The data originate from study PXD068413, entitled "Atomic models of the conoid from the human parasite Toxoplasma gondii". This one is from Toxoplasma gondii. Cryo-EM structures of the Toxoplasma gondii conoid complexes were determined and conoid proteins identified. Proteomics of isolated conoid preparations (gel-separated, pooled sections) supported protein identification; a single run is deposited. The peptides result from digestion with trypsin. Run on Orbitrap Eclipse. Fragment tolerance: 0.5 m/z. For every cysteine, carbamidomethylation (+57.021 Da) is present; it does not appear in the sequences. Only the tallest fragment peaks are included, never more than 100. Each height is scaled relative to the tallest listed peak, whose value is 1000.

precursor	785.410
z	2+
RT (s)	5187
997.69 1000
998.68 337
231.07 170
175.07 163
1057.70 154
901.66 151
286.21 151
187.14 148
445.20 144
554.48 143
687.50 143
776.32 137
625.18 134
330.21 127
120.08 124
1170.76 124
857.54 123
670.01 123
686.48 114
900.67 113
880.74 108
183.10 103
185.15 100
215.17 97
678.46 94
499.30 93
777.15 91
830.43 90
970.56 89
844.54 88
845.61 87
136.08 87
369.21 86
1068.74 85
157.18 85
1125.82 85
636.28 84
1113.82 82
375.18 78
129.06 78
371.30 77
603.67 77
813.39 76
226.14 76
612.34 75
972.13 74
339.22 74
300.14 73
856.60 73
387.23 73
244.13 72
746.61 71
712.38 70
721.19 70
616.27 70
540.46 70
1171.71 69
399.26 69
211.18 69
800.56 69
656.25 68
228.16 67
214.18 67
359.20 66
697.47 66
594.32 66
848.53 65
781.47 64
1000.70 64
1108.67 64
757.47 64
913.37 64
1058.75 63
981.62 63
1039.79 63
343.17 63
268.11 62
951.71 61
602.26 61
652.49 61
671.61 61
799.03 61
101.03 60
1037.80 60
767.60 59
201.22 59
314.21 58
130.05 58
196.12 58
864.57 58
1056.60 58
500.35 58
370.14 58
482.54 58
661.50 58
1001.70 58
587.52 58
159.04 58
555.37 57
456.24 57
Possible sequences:
1. DDVDQPSALELLVR | near certain
Chemical formula: C67H112N18O25 | Bond coverage: 9 of 13 | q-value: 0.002 | Protein: Phosphatidylinositol 3-and 4-kinase (TGME49_276170, S8F7T2) | Location: 521-534 | Protein's organism: Toxoplasma gondii | Precursor neutral mass: 1568.805 Da | Order taken from the database: A8-E10, L12-V13
Marked peaks:
ion	m/z
y1+	175.07
y3+	387.23
y4+	500.35
y8+	900.67
y9+	997.69
y9++	499.30
y10+	1125.82
b2+	231.07
b3+	330.21
b4+	445.20
b7+	757.47
y1-H2O+	157.18
y3-H2O+	369.21
y10-NH3+	1108.67
y10-H2O++	554.48
precursor-H2O++	776.32
y9+ isotope	998.68